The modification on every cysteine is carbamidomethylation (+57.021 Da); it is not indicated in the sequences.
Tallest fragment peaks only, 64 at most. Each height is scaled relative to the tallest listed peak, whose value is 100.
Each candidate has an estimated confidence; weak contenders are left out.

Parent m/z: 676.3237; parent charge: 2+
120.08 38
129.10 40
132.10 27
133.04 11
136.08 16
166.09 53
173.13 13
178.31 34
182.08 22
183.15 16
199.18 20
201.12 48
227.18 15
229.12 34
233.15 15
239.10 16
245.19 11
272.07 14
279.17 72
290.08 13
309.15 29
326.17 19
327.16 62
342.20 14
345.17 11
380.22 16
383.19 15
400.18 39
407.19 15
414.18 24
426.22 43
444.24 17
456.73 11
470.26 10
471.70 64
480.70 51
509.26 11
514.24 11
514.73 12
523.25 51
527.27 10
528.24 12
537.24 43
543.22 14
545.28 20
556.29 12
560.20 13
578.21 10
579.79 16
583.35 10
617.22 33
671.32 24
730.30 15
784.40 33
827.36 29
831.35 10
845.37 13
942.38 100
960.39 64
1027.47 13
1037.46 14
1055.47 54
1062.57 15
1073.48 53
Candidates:
* ECKCGPIDLLF [99%]
Elemental formula: C59H94N14O18S2 | Calculated monoisotopic mass: 1350.6312 Da | Error: +1.2 ppm | Share of listed intensity explained: 56% | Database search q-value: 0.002 | Source protein: Collagen alpha-1(VI) chain (COL6A1, P12109) | Location: 608-618 | Specificity: one end was not made by the enzyme | Residues whose order the peaks leave open: E1-C2, K3-C4, G5-I7
Assigned peaks: 166.09 y1; 279.17 y2; 1062.57 y9; 290.08 b2; 578.21 b4; 845.37 b7; 960.39 b8; 480.70 b8++; 1073.48 b9; 537.24 b9++; 272.07 b2-H2O; 560.20 b4-H2O; 617.22 b5-H2O; 827.36 b7-H2O; 414.18 b7-H2O++; 942.38 b8-H2O; 471.70 b8-H2O++; 1055.47 b9-H2O; 528.24 b9-H2O++; 199.18 int(LL-CO); 201.12 int(ID-CO); 227.18 int(LL); 229.12 int(ID); 326.17 int(PID); 342.20 int(IDL); 383.19 int(GPID); 120.08 imm(F); 133.04 imm(C(cam))

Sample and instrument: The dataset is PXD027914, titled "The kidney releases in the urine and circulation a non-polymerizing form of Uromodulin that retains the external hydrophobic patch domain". The sample comes from Homo sapiens. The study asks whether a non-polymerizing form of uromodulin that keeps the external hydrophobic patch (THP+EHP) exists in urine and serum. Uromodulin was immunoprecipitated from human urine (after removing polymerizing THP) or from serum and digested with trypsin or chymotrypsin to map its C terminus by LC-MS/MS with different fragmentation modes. The sample: method: Orbitrap Fusion Lumos, chymotrypsin digest, EThcD. The protease here was chymotrypsin. Fragmentation was carried out by HCD.